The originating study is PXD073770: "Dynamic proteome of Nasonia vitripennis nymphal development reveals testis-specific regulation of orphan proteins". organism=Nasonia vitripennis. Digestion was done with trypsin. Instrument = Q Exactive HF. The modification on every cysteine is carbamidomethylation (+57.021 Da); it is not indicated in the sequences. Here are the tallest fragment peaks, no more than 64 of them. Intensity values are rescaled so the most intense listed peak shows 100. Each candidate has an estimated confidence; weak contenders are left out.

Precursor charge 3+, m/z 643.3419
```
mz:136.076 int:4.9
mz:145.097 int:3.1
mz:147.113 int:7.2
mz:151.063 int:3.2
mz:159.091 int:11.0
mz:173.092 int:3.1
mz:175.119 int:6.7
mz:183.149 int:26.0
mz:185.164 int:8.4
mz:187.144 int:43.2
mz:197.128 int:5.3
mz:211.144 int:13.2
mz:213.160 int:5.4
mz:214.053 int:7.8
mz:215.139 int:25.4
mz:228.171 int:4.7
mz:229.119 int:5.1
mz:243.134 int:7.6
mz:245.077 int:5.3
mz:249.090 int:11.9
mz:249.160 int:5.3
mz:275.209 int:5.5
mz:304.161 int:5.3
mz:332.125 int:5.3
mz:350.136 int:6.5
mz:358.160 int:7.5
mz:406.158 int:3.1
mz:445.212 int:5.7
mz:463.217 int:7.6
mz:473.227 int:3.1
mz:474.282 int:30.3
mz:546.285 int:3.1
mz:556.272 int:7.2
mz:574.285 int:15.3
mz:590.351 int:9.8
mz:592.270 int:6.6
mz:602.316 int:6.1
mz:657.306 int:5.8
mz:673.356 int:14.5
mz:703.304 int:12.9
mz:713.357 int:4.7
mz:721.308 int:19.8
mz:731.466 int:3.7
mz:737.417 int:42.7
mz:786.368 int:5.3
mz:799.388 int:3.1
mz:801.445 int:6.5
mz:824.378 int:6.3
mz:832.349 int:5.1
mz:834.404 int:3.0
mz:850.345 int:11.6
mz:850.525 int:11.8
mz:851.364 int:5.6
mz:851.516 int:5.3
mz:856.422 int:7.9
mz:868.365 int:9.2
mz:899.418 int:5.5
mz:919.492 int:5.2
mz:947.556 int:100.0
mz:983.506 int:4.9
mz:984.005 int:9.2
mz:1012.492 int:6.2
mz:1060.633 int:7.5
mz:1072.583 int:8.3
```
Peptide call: TM[Oxidation]TLEEFLPIFSEVKK - confident, 99%
Modifications: oxidation on M2
Theoretical neutral mass: 1927.0013 Da
Share of listed intensity explained: 68%
Backbone bonds with an ion: 11 of 15
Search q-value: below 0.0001
Order not shown by the fragments: T1-M2, P9-I10, S12-V14
Identified fragments: 147.113 is y1, 183.149 is int(LP-CO), 187.144 is int(TL-CO), 197.128 is int(TL-H2O), 211.144 is int(LP), 215.139 is int(TL), 228.171 is int(VK), 229.119 is int(EV), 243.134 is int(LE), 249.090 is b2, 275.209 is y2, 332.125 is b3-H2O, 350.136 is b3, 406.158 is int(EEF), 445.212 is b4-H2O, 463.217 is b4, 473.227 is int(TLEE), 474.282 is y8^2, 574.285 is int(PIFSE), 590.351 is y5, 592.270 is b5, 657.306 is b6-CH4SO, 673.356 is int(PIFSEV), 703.304 is b6-H2O, 721.308 is b6, 737.417 is y6, 868.365 is b7, 947.556 is y8, 1060.633 is y9